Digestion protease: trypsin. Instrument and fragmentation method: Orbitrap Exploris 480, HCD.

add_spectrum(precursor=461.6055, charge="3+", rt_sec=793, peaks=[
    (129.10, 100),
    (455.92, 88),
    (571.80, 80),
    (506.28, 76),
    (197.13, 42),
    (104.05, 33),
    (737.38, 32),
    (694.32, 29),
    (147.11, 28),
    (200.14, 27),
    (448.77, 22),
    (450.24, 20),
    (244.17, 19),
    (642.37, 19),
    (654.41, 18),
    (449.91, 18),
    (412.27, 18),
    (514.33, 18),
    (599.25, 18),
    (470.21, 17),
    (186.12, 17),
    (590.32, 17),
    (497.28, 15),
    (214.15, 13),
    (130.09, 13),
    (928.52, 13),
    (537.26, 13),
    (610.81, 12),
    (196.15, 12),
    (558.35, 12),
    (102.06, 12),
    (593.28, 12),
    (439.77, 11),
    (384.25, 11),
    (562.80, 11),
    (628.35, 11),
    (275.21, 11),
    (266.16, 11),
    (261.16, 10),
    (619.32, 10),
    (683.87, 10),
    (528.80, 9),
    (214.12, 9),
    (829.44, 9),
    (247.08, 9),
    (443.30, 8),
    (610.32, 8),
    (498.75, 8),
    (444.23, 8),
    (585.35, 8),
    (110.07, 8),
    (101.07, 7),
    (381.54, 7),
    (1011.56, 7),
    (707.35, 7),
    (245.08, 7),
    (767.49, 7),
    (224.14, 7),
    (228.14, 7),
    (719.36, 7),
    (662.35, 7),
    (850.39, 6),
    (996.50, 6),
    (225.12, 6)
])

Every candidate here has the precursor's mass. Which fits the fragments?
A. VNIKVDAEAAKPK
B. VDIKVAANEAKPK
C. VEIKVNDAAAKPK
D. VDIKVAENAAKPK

VNIKVDAEAAKPK (A). Matching b and y ions: 12 for A, 6 for B, 7 for C and 7 for D.

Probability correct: 99%
Assigned peaks:
- 147.11: y1
- 244.17: y2
- 443.30: y4
- 514.33: y5
- 829.44: y8
- 928.52: y9
- 528.80: y10^2
- 585.35: y11^2
- 642.37: y12^2
- 214.12: b2
- 1011.56: b10
- 506.28: b10^2
- 129.10: y1-18
- 130.09: y1-17
- 497.28: b10-18^2
- 186.12: a2
- 102.06: E immonium